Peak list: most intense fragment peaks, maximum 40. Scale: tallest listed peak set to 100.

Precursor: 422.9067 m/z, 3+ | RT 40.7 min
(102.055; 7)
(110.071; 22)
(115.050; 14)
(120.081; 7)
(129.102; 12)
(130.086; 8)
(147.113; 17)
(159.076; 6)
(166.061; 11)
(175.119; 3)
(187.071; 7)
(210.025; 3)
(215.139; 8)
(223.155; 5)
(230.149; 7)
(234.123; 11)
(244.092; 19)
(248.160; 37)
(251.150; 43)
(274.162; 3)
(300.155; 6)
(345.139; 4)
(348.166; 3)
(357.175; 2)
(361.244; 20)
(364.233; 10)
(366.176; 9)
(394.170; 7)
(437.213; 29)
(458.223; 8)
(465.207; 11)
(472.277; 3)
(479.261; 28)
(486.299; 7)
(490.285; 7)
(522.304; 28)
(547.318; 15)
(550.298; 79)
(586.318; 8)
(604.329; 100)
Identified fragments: y1 +K at 147.113, y2 +T at 248.160, y3 +L at 361.244, y4 +E at 490.285, y6 +GG at 604.329, b2 +IH at 251.150, b3 +L at 364.233, b4 +D at 479.261, b5 +A at 550.298, y1-H2O at 129.102, y1-NH3 at 130.086, y2-H2O at 230.149, y4-H2O at 472.277, y6-H2O at 586.318, a2 at 223.155, a5 at 522.304, int. GG at 115.050, int. DA-CO at 159.076, int. DA at 187.071, int. LT at 215.139, int. GGE at 244.092, int. LDA at 300.155, int. DALG at 357.175, int. HLD at 366.176, int. HLDA at 437.213, imm(E) at 102.055, imm(H) at 110.071
Candidate: IHLDALGGELTK
Probability correct: 99%
Precursor error: +0.3 ppm
Bond coverage: 9 of 11
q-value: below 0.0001
Source protein: Adenosylhomocysteinase (ahcY, A0A9R0UD78)
Taxon: Amycolatopsis mediterranei
Measured neutral mass: 1265.698 Da
Order taken from the database: I1-H2

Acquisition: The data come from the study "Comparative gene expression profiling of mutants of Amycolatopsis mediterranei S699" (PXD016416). Source species: Amycolatopsis mediterranei S699. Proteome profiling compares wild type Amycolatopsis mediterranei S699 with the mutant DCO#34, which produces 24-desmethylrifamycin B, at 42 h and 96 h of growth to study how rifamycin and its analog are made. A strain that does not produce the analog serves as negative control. The sample: material: cells. The digest was prepared with trypsin. The spectra were recorded on Q Exactive.